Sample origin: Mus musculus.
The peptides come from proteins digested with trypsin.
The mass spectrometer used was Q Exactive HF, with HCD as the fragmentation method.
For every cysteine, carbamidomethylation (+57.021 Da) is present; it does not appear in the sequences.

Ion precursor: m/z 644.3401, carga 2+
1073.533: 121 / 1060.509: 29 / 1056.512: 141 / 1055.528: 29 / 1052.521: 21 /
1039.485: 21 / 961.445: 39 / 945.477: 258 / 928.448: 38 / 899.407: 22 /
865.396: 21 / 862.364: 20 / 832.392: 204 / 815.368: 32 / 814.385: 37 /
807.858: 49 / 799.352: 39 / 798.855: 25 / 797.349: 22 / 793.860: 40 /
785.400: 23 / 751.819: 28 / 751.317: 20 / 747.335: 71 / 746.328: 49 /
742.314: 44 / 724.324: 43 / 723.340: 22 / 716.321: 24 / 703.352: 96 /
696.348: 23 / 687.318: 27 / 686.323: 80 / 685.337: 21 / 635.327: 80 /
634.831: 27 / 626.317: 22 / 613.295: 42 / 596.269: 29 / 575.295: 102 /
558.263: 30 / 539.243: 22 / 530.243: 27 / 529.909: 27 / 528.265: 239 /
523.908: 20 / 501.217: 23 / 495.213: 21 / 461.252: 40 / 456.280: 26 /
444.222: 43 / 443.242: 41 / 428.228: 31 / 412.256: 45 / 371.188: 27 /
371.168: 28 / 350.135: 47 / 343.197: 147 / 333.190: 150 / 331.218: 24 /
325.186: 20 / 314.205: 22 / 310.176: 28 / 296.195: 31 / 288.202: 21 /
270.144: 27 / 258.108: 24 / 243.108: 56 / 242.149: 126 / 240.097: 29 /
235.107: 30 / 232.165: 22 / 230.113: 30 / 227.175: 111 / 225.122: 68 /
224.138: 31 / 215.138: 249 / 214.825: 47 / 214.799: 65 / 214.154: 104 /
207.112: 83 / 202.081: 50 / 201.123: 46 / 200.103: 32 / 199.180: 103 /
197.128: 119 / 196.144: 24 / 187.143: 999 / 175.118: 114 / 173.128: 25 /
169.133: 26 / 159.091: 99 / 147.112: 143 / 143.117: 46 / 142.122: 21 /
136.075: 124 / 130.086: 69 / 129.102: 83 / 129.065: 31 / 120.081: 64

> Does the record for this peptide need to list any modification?
No, nothing to report.

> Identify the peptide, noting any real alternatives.
TLQLEQNQWK, 0.99

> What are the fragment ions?
187.143 = a2 | 945.477 = y7 | 215.138 = b2 | 528.265 = y8-H2O²⁺ | 832.392 = y6 | 333.190 = y2 | 343.197 = b3 | 147.112 = y1 | 1056.512 = y8-NH3 | 242.149 = LQ internal | 1073.533 = y8 | 197.128 = b2-H2O | 214.154 = LQ-CO internal | 575.295 = y4 | 159.091 = W immonium | 703.352 = y5 | 129.102 = y1-H2O | 635.327 = parent-H2O²⁺ | 686.323 = y5-NH3 | 130.086 = y1-NH3 | 243.108 = QN internal | 444.222 = y3-NH3 | 443.242 = y3-H2O | 461.252 = y3 | 928.448 = y7-NH3 | 814.385 = y6-H2O | 815.368 = y6-NH3 | 558.263 = y4-NH3 | 230.113 = EQ-CO internal | 240.097 = EQ-H2O internal | 1055.528 = y8-H2O | 371.168 = QNQ internal | 456.280 = b4 | 258.108 = EQ internal | 696.348 = b6-NH3 | 325.186 = b3-H2O